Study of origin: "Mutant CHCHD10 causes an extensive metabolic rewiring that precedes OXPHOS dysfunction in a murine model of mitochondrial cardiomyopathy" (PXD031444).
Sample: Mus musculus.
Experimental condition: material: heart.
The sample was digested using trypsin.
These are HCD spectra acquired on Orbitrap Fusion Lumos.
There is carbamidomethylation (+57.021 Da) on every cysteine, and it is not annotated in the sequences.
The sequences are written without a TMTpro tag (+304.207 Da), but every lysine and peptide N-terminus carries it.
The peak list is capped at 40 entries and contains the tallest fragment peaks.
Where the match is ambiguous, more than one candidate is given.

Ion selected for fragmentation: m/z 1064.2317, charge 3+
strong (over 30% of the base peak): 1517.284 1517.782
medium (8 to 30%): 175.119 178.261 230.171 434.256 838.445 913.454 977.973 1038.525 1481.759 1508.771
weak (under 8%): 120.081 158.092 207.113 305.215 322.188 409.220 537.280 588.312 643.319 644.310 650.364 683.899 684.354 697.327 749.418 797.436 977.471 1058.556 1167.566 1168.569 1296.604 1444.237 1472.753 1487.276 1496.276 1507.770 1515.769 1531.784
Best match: EKLQEEMLQREEAESTLQSFR via the M+1 peak
Confidence: 80%
Close rivals: EKLQ(+0.98)EEMLQREEAESTLQSFR (confidence 5%)
Protein: Vimentin (Vim, P20152)
Measured neutral mass: 3189.673 Da (M+1 peak)
Explained peaks (first sequence): 120.081 (immonium F); 158.092 (y(1)-NH3); 175.119 (y(1)); 305.215 (cleaved tag); 322.188 (y(2)); 409.220 (y(3)); 434.256 (b(1)); 537.280 (y(4)); 650.364 (y(5)); 838.445 (y(7)); 977.471 (y(16)^2); 977.973 (y(16)^2 iso1); 1038.525 (y(9)); 1167.566 (y(10)); 1168.569 (y(10) iso1); 1296.604 (y(11))